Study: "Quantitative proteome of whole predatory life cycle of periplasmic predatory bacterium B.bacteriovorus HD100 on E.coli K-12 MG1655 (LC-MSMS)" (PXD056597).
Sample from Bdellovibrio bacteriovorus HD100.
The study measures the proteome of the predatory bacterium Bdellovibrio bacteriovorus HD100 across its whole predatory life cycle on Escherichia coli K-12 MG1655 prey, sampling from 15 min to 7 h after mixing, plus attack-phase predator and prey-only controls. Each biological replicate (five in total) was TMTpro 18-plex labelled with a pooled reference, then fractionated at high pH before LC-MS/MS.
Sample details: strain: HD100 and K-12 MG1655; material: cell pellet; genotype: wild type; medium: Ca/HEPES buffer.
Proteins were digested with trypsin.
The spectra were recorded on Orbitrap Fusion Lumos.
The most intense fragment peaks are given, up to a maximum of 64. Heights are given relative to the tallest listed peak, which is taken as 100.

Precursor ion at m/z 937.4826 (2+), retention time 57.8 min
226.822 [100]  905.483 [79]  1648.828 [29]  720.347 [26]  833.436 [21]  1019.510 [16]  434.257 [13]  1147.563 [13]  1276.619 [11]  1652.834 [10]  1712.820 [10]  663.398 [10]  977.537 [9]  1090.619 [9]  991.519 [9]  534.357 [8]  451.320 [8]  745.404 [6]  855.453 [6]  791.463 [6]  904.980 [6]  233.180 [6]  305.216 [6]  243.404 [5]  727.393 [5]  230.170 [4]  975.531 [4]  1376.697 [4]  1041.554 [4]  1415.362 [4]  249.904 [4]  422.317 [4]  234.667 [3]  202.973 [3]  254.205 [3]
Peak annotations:
451.320,y1 +K(tmtpro)
727.393,y3 +EM(ox)
855.453,y4 +Q
1041.554,y5 +W
434.257,b1 +(tmtpro)-E
720.347,b4 +GND
833.436,b5 +L
1019.510,b6 +W
1147.563,b7 +Q
1276.619,b8 +E
534.357,y2-CH4SO
663.398,y3-CH4SO
977.537,y5-CH4SO
1090.619,y6-CH4SO
991.519,a6
905.483,prec-CH4SO++
305.216,whole tag
Leading candidate: (tmtpro)-EGNDLWQEM(ox)K(tmtpro)
Reliability: secure
Mods: a TMTpro tag on the N-terminus, oxidation on M9 and a TMTpro tag on K10; Chemical formula: C69[13C]14H130N16[15N]4O26S; Monoisotopic mass: 1872.9537 Da; Matched intensity: 54%; Source protein: ATP synthase subunit beta (atpD, Q6MGM7); Residues: 191-200; Species: Bdellovibrio bacteriovorus